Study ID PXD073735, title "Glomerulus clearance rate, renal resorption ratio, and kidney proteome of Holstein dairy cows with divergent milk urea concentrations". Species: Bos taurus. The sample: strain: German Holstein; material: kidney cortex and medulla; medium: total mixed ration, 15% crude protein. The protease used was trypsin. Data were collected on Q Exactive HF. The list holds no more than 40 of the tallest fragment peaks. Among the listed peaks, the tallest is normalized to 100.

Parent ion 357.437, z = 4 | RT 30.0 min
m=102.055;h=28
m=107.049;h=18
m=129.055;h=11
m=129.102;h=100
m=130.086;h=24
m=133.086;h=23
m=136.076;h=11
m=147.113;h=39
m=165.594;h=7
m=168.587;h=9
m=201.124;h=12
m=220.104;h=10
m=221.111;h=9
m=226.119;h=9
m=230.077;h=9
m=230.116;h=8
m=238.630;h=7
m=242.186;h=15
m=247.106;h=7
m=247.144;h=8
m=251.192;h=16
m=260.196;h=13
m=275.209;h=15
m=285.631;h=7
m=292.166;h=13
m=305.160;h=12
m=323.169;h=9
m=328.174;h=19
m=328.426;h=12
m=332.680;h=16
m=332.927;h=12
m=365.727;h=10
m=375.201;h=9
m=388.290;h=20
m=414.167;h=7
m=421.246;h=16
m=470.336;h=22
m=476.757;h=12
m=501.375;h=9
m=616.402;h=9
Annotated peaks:
| m/z | ion |
|---|---|
| 147.11 | y1 |
| 275.21 | y2 |
| 388.29 | y3 |
| 501.38 | y4 |
| 251.19 | y4++ |
| 616.40 | y5 |
| 365.73 | y6++ |
| 292.17 | b2 |
| 220.10 | b3++ |
| 129.10 | y1-H2O |
| 130.09 | y1-NH3 |
| 421.25 | y7-H2O++ |
| 375.20 | b3-CH4SO |
| 102.06 | imm. E |
| 136.08 | imm. Y |
Peptide: KYM(+15.99)EENDLLKK
Assignment confidence: almost certain
Alternatives: nothing close
Mods: oxidation on M3
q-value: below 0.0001
Protein match: B-cell receptor-associated protein (BCAP31, Q5E9F1)
Position in protein: 149-159
Species: Bos taurus
Precursor neutral mass: 1425.719 Da